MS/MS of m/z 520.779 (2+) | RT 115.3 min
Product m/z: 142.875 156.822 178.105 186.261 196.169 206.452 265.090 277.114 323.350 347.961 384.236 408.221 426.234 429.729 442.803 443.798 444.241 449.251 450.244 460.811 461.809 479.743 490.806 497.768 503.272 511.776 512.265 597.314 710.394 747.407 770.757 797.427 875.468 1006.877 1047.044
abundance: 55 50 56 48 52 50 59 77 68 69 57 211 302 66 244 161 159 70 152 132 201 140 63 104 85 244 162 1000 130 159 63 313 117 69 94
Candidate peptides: {"GSVSIFRQF": 0.99}
PTMs: none
Molecular formula: C48H73N13O13
Share of listed intensity explained: 57%
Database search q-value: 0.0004
Protein: Kelch-like protein 21 (KLHL21, Q9UJP4)
Residues: 554-562
Taxon: Homo sapiens
Peaks accounted for: 597.314: y4, 797.427: y6, 426.234: b5-18, 511.776: prec-18^2+, 512.265: prec-17^2+, 747.407: b7, 444.241: b5, 450.244: y3, 710.394: y5, 875.468: b8, 277.114: y2-17, 429.729: b8-17^2+

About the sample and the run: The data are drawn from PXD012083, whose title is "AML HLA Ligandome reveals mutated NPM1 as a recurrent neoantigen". Sample species: Homo sapiens. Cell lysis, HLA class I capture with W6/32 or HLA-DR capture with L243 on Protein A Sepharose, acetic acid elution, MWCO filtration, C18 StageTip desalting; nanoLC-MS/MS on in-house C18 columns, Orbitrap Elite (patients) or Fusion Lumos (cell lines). Was there a digestion step? No, the peptides were measured without protease treatment. Ions fragmented via CID.